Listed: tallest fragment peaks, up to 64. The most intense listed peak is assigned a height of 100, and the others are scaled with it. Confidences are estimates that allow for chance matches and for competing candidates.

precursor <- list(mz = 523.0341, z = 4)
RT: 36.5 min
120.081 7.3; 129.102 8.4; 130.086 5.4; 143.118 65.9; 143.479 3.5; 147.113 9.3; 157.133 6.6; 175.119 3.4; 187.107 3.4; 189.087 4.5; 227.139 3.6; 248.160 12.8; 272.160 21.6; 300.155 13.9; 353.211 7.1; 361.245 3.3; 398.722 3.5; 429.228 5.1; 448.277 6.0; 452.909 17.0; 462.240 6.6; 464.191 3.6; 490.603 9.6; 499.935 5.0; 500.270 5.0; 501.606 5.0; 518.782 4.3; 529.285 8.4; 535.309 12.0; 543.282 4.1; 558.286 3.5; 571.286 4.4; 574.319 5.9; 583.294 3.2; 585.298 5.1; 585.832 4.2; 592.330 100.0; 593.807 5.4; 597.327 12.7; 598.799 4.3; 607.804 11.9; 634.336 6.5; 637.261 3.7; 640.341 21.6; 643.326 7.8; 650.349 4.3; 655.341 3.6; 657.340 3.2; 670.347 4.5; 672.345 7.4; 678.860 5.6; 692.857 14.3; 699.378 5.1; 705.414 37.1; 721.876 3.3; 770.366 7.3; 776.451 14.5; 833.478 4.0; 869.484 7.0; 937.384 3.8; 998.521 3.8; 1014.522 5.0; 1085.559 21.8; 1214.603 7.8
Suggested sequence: (+57.02)-IESEGLRKEDVAIGSSITK
Posterior probability: 0.65
Could also be: IE(+57.02)SEGLRKEDVAIGSSITK (0.20); anything else (0.15)
Positional isomers that this scan does not fully resolve.
From protein: Condensin complex subunit 1 (dpy-28, Q9U2M1)
Location: 1405-1423
Taxon: Caenorhabditis elegans
Observed mass: 2088.107 Da
Assignments (first sequence): [(592.330, "y6"), (143.118, "a1"), (705.414, "y7"), (272.160, "a2"), (640.341, "y18^3"), (776.451, "y8"), (692.857, "b12^2"), (300.155, "b2"), (248.160, "y2"), (597.327, "y17^3"), (535.309, "y5"), (607.804, "b10^2"), (147.113, "y1"), (129.102, "y1-18"), (1214.603, "b10"), (353.211, "y7^2"), (462.240, "b12^3"), (448.277, "y4"), (574.319, "y6-18"), (130.086, "y1-17"), (500.270, "b13^3+i"), (499.935, "b13^3"), (518.782, "prec-17^4"), (598.799, "b10-18^2"), (361.245, "y3"), (657.340, "b11^2")]

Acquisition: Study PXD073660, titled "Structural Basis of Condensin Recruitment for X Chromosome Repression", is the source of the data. The biological material was derived from Caenorhabditis elegans. The study asks how the C. elegans dosage compensation condensin IDC is recruited to the X chromosomes and identifies SDC-3 as an adaptor binding the DPY-27 elbow. Purified recombinant condensin IDC subcomplexes and SDC-3 fragments were cross-linked with BS3 and analysed by cross-linking mass spectrometry to support cryo-EM structural modelling. Sample conditions: treatment: BS3 cross-linking; dose: 0.5 mM BS3; extract: in-gel trypsin digest of cross-linked bands. The proteins had been digested by trypsin. The mass spectrometer used for acquisition was Orbitrap Ascend.